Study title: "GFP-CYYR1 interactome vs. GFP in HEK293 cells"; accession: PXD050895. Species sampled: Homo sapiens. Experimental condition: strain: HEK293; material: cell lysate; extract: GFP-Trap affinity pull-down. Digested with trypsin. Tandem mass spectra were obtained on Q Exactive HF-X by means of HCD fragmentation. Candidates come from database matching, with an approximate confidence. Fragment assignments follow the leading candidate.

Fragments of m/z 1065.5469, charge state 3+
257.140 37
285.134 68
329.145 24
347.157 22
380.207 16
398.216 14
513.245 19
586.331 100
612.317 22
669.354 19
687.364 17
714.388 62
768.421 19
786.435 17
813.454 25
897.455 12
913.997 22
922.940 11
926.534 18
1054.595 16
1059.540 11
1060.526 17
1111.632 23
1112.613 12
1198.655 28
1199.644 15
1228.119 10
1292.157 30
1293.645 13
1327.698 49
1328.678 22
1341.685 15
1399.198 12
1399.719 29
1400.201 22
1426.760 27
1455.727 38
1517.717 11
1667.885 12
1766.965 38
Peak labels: 913.997 y16++; 1199.644 y21++; 1228.119 y22++; 1292.157 y24++; 1341.685 y25++; 1399.198 y26++; 1455.727 y27++; 285.134 b2; 398.216 b3; 513.245 b4; 612.317 b5; 380.207 b3-H2O; 257.140 a2; 1059.540 p-H2O+++
Suggested sequence: HFIDVGAGVIDEDYRGNVGVVLFNFGKEK
Certainty: 90%
Other contenders: nothing close
Mods: none; Monoisotopic mass: 3193.6196 Da; Intensity explained: 33%; Bond coverage: 7 of 28; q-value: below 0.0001; Order taken from the database: H1-F2, G6-A7, V9-D13, Y14-K29